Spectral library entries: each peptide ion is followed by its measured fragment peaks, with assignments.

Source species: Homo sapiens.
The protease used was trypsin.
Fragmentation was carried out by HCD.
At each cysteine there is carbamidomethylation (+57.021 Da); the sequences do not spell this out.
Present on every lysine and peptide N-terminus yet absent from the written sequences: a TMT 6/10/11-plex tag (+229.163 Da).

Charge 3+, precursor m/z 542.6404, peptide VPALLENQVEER
101.072 5 immonium Q
102.055 14 immonium E
112.087 9 immonium R-NH3
116.071 10
120.081 24
120.747 6
132.077 10
138.612 7
141.103 6 int. PA-CO
144.077 5
158.092 18 y1-NH3
159.091 5
160.755 5
169.097 12 int. PA
172.071 6
175.119 53 y1
176.160 5
196.072 6
199.180 5
200.139 6
209.055 5
212.645 18
212.659 8
224.532 6
226.082 19
229.118 6 int. VE
230.158 7
230.170 81 intact tag
235.107 7
243.109 14 int. NQ
248.181 10
263.104 8
269.124 7
280.128 5
287.134 8 y2-NH3
295.158 7
301.243 39 a1
304.162 29 y2
329.238 100 b1
337.114 5
377.278 5
391.160 11
415.191 6 y3-H2O
417.263 7
417.292 5
426.291 13 b2
433.205 19 y3
450.246 6
469.333 19 a3
497.328 82 b3
532.272 15 y4
567.636 5
582.417 14 a4
610.412 48 b4
627.064 5
640.313 5
643.306 7 y5-NH3
660.328 7 y5
723.493 5 b5
774.375 8 y6
885.408 7 y7-H2O
903.412 8 y7
1060.449 5
1430.547 5
Estimated confidence: confident

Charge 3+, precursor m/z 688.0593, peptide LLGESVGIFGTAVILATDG
120.081 69 immonium F
133.086 12
136.076 14
143.118 10
145.098 7 int. TA-CO
173.056 6 y2-H2O
173.092 7 int. TA
191.067 16 y2
212.103 8 int. GTA-H2O
217.082 11 int. ES
227.906 7
227.920 11
230.114 6 int. GTA
230.171 22 intact tag
248.181 12
288.135 16
292.114 8 y3
318.146 5
328.291 5
330.761 5
331.178 7
336.767 5
339.121 5
343.255 12 b1
364.231 6
376.276 22
405.751 9
433.297 6
456.339 7 b2
458.241 6
473.328 28
512.213 23
513.360 8 b3
542.132 6
577.419 7
642.404 25 b4
652.377 6
656.420 7
711.426 18 b5-H2O
716.468 6
727.459 6
729.436 56 b5
800.508 8 a6
828.507 22 b6
885.525 100 b7
970.604 6
998.607 43 b8
1069.613 8
1556.940 7
1996.831 7
Estimated confidence: confident

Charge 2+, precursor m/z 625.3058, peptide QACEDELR
110.071 11
112.087 12 immonium R-NH3
115.086 11
116.071 13
136.076 19
141.102 14
147.113 20
156.113 10
158.092 28 y1-NH3
175.119 98 y1
186.153 7
188.159 10
213.087 7
215.139 11
227.913 8
230.170 88 intact tag
234.145 16
244.165 11
245.076 13
247.196 7
271.177 15 y2-NH3
288.203 71 y2
290.080 11
301.186 15
301.207 7
317.201 11
330.233 19 a1
344.212 7
358.229 41 b1
376.276 26
417.245 42 y3
429.266 21 b2
480.265 14
512.301 9
532.273 8 y4
539.337 9
583.340 17
589.297 13 b3
617.298 9
653.379 8
690.348 8 a4
692.343 20
718.336 13 b4
719.345 13
782.420 8
805.390 36
821.382 8
822.348 13
833.366 41 b5
834.369 70
853.459 8
893.386 28
918.469 11
922.430 6
935.416 25
962.408 18 b6
963.411 46
1021.439 7
1075.459 13
1076.468 18
1078.464 12
1092.476 30
1093.480 100
1095.490 53
Estimated confidence: confident

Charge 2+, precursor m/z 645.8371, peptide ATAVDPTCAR
110.071 5
112.087 2 immonium R-NH3
115.087 1
116.071 2
133.043 4 immonium C(cam)
143.119 2 int. AV-CO
146.093 1
158.092 4 y1-NH3
171.114 1 int. AV
173.093 1 int. TA
175.119 14 y1
181.098 1 int. PT-H2O
188.160 3
199.109 1 int. PT
204.081 1 int. CA-CO
229.130 2 y2-NH3
230.170 22 intact tag
232.075 2 int. CA
246.156 3 y2
262.086 2 int. TC
273.212 8 a1
301.207 11 b1
341.129 3 int. PTC-H2O
358.229 2
359.138 2 int. PTC
374.260 3 a2
376.277 2
389.161 5 y3-NH3
402.255 8 b2
406.186 2 y3
430.176 2 int. PTCA
445.297 4 a3
447.202 1
473.292 14 b3
490.208 2 y4-NH3
513.278 3
544.255 2
544.365 2 a4
560.260 6
572.361 10 b4
586.277 4 y5-H2O
587.261 8 y5-NH3
604.287 100 y5
615.403 3
623.825 2
636.840 2
643.360 1
669.376 2 b5-H2O
687.387 56 b5
702.291 2 y6-NH3
719.313 2 y6
740.417 1
818.382 1 y7
867.474 2 b7-H2O
885.488 2 b7
889.416 2 y8
990.465 5 y9
1017.518 1 a8
1045.521 1 b8
1061.510 3
1115.532 1
1116.528 1
1132.539 5
1133.542 11
Estimated confidence: confident

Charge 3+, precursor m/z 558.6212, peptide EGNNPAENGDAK
102.055 5 immonium E
106.129 7
119.303 4
120.751 6
138.618 5
141.102 18 int. PA-CO
152.226 5
157.047 4
160.765 5
162.435 4
169.097 17 int. PA
171.112 8
172.071 6 int. GN
175.157 4
181.097 11
188.160 4
199.107 5
212.066 7
212.365 25
226.082 4
230.170 49 intact tag
248.179 5
272.211 4
298.139 6 int. PAE
325.687 4
331.219 6 a1
359.213 12 b1
376.276 31 y1
398.222 6 b2-H2O
416.233 14 b2
447.312 41 y2
502.281 13 a3
530.277 53 b3
555.309 9
562.338 7 y3
572.334 15
599.297 12
616.325 33 a4
619.357 7 y4
627.294 9 b4-NH3
643.316 5
643.372 11
644.319 100 b4
686.412 12
697.381 9
714.411 9
733.406 4 y5
741.371 9 b5
884.513 6
894.504 6
1113.736 4
Estimated confidence: confident

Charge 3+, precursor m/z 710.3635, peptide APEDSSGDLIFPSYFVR
110.071 17
120.081 29 immonium F
136.076 16 immonium Y
145.061 4 int. SG
157.097 4 int. PS-CO
158.093 4 y1-NH3
159.077 16
173.092 4
175.119 26 y1
185.092 8 int. PS
187.071 5
187.144 3
201.087 8
201.124 3
213.087 3
230.170 9 intact tag
233.165 3
257.162 3 y2-NH3
258.109 4
260.088 8 int. SGD
273.213 6 a1
288.119 6
288.176 4
301.208 21 b1
321.156 3
326.146 3
330.146 6 int. PSY-H2O
348.156 6 int. PSY
384.706 9 y6²⁺
390.690 8
399.696 6
404.230 4 y3-NH3
421.257 4 y3
467.229 7
476.714 4
494.274 5
495.224 9 int. FPSY
527.303 15 b3
584.320 8 y4
642.331 36 b4
646.360 4
671.352 21 y5
678.393 4
688.241 8
729.363 13 b5
751.377 6 y6-NH3
768.405 65 y6
825.460 8
873.413 4 b7
898.448 5 y7-NH3
915.473 55 y7
938.547 9
970.438 3 b8-H2O
988.443 100 b8
1028.557 19 y8
1057.603 4
1073.526 4
1101.505 19
1102.625 10
1214.614 3 b10
1239.676 4
1325.698 3
1326.701 5
1427.754 6
Estimated confidence: confident